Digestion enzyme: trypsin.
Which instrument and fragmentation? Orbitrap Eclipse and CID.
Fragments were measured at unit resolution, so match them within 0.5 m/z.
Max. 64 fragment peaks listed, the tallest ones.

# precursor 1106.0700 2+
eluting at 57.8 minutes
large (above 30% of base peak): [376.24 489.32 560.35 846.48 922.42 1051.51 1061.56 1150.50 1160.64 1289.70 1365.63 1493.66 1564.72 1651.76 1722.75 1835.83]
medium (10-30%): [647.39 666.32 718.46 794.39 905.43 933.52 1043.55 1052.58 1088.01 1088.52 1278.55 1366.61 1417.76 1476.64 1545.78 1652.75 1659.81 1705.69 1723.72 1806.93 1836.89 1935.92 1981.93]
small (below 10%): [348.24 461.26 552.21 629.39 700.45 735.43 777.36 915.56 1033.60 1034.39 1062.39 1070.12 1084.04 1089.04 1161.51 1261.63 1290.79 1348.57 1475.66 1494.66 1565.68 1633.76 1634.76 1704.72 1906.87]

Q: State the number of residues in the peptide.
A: 17 amino acid residues.

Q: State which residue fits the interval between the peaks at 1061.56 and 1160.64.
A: It works out to 99.08, which fits valine (V) (residue mass 99.07).

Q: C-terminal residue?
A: R, that is, arginine.

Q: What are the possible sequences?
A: {"[TMTpro]-AIASAQSQVEQQNFETR": 0.99}

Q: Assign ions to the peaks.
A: 552.21 y4; 666.32 y5; 794.39 y6; 922.42 y7; 1051.51 y8; 1150.50 y9; 1278.55 y10; 1365.63 y11; 1493.66 y12; 1564.72 y13; 1651.76 y14; 1722.75 y15; 1835.83 y16; 376.24 b1; 489.32 b2; 560.35 b3; 647.39 b4; 718.46 b5; 846.48 b6; 933.52 b7; 1061.56 b8; 1160.64 b9; 1289.70 b10; 1417.76 b11; 1545.78 b12; 1659.81 b13; 1806.93 b14; 1935.92 b15; 777.36 y6-NH3; 1348.57 y11-NH3; 1475.66 y12-H2O; 1476.64 y12-NH3; 1633.76 y14-H2O; 1634.76 y14-NH3; 1704.72 y15-H2O; 1705.69 y15-NH3; 629.39 b4-H2O; 700.45 b5-H2O; 915.56 b7-H2O; 1043.55 b8-H2O; 348.24 a1; 461.26 a2; 1033.60 a8; 905.43 y7-NH3 or a7; 1261.63 y10-NH3 or a10; 1052.58 y8 13C; 1062.39 b8 13C; 1161.51 b9 13C; 1290.79 b10 13C; 1366.61 y11 13C; 1494.66 y12 13C; 1565.68 y13 13C; 1652.75 y14 13C; 1723.72 y15 13C; 1836.89 y16 13C

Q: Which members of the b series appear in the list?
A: b1, b2, b3, b4, b5, b6, b7, b8, b9, b10, b11, b12, b13, b14 and b15.